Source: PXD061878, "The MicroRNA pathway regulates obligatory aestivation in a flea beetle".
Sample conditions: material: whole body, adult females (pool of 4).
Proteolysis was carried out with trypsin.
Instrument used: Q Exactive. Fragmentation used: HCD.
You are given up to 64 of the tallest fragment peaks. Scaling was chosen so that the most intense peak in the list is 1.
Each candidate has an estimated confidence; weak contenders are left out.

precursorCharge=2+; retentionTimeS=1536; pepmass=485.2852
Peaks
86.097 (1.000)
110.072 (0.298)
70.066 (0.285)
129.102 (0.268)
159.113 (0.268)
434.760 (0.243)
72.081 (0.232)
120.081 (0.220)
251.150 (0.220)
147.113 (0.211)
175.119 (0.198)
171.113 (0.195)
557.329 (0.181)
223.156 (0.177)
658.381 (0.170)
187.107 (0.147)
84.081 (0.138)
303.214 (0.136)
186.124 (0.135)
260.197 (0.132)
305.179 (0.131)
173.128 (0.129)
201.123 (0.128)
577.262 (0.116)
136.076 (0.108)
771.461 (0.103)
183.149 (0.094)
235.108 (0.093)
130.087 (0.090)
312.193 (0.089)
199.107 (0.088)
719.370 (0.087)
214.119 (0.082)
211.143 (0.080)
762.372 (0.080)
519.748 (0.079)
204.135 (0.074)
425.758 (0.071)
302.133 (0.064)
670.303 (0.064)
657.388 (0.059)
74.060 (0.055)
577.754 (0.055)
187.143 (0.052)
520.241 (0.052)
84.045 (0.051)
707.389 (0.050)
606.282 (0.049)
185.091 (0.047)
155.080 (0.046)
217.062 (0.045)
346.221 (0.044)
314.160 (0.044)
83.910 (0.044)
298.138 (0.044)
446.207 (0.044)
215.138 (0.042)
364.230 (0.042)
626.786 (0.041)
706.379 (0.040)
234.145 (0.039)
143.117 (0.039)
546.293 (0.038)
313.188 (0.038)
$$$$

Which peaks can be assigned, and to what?
- imm(P), 70.066
- a1, 74.060
- imm(E-H2O), 84.045
- imm(K-NH3), 84.081
- imm(L/I), 86.097
- y1-H2O, 129.102
- y1-NH3, 130.087
- y1, 147.113
- a2, 171.113
- b2, 199.107
- y2, 260.197
- int PAE, 298.138
- b3, 312.193
- y8-H2O 2+, 425.758
- y8 2+, 434.760
- y5, 557.329
- y6, 658.381
- y7, 771.461

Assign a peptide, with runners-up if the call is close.
TPLTPAEIK
How sure: high, 99%
Runners-up: n/a

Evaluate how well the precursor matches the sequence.
Referenced to the computed m/z of 485.2844, the error is +1.6 ppm.